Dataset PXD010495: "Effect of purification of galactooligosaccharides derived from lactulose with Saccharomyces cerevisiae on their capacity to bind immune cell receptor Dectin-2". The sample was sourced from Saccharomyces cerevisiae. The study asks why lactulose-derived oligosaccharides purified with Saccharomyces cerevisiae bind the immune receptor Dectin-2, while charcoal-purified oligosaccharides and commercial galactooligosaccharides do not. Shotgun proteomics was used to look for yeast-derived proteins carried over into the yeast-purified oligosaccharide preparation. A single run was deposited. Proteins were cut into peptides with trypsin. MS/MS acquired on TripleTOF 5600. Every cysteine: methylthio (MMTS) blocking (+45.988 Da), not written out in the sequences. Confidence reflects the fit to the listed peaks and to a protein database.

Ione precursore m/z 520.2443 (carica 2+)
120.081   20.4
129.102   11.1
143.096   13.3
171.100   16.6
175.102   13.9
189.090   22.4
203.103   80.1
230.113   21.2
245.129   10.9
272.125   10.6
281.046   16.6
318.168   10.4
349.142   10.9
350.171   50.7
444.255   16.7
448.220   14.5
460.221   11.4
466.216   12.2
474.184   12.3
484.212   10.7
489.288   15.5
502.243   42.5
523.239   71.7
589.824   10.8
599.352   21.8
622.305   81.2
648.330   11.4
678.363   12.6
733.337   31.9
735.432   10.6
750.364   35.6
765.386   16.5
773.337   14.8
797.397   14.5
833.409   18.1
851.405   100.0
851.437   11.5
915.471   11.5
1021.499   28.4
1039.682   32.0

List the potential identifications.
STTQVGCGIK 99%

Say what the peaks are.
129.10 y1-H2O, 189.09 b2, 272.13 b3-H2O, 466.22 y4, 523.24 y5, 622.31 y6, 733.34 y7-NH3, 750.36 y7, 833.41 y8-H2O, 851.41 y8

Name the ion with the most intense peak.
Identity of m/z 851.405: y8 - the last 8 residues (TQVGCGIK), charge 1+.

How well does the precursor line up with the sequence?
-9.4 ppm, based on a calculated m/z of 520.2492.

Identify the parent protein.
Protein PRY1 (PRY1, P47032), residues 258 to 267.